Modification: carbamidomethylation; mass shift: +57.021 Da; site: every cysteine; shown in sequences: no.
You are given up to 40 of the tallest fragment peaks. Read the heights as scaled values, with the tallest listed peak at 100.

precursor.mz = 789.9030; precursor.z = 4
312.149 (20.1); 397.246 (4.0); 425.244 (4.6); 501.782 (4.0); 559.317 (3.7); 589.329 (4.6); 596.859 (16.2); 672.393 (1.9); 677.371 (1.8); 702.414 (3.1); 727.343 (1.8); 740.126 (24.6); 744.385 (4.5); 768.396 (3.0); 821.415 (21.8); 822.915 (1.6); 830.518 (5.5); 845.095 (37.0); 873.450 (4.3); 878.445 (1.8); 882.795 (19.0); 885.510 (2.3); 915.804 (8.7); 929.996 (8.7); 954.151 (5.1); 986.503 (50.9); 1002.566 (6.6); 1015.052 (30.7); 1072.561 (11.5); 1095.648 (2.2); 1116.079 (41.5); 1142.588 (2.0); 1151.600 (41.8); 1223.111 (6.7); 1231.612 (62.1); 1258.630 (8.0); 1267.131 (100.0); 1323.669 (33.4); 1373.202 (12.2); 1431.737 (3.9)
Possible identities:
  AQPDVIACASDGILTRLEEDGDKLTEALR - 0.99
Modified residues: only the fixed ones
Precursor mass error: +1.9 ppm
Backbone bonds with an ion: 16 of 28
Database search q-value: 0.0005
Residues the ladder does not order: A1-Q2, G12-I13, T15-D20, G21-D22, T25-R29
Identified fragments: {"y23 2+": 1267.131, "y22 2+": 1231.612, "y27 3+": 986.503, "y21 2+": 1151.600, "y20 2+": 1116.079, "y23 3+": 845.095, "y24 2+": 1323.669, "y18 2+": 1015.052, "y27 4+": 740.126, "y22 3+": 821.415, "y24 3+": 882.795, "y25 2+": 1373.202, "y19 2+": 1072.561, "y25 3+": 915.804, "y16 2+": 929.996, "y23-NH3 2+": 1258.630, "y22-NH3 2+": 1223.111, "y9": 1002.566, "y7": 830.518, "y26 3+": 954.151, "y5": 589.329, "y20 3+": 744.385, "y15 2+": 873.450, "y9 2+": 501.782, "y6": 702.414, "y21-H2O 2+": 1142.588, "b7-H2O": 677.371}

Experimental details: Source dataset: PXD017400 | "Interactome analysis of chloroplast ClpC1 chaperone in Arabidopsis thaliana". The sample under study is from Arabidopsis thaliana. Sample conditions: material: rosette leaf, StrepTactin affinity eluate. The proteins underwent trypsin digestion. These spectra were measured on Q Exactive.